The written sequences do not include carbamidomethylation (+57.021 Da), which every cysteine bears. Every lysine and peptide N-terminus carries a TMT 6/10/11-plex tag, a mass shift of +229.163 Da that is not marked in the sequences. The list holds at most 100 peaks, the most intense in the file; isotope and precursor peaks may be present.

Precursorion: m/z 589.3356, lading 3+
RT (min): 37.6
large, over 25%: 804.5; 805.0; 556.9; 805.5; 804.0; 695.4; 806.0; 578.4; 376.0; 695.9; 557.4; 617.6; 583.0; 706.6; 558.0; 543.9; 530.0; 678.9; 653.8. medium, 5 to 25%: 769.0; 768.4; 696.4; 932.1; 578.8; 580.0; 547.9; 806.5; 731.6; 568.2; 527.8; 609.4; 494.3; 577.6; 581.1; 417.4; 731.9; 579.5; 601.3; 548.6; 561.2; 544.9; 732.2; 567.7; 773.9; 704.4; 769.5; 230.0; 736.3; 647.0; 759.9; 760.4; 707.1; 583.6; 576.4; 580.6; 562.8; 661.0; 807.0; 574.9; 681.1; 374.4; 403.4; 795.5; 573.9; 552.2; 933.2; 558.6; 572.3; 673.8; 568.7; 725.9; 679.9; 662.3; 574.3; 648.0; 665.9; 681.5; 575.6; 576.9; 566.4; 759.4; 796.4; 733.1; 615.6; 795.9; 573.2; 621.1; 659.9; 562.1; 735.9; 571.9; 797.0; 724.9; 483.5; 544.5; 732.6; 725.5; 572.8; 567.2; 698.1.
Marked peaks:
| m/z | ion |
|---|---|
| 695.4 | b9²⁺ |
| 376.0 | y1 |
| 678.9 | y4 |
| 932.1 | y7 |
| 547.9 | y3 |
| 933.2 | y7 iso1 |
| 679.9 | y4 iso1 |
| 544.5 | b6²⁺ |
| 725.5 | y9²⁺ |
Putative peptide: SCKPGVMGDK 35%
Precursor neutral mass: 1764.985 Da

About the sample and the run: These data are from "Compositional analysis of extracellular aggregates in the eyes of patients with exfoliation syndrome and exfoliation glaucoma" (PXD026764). Sample organism: Homo sapiens. Sample conditions: material: lens capsule; fraction: 29% acetonitrile elution step. The digesting enzyme was trypsin. How were the spectra acquired? On Orbitrap Fusion, using CID. Low-resolution MS/MS; allow 0.5 m/z on fragment masses.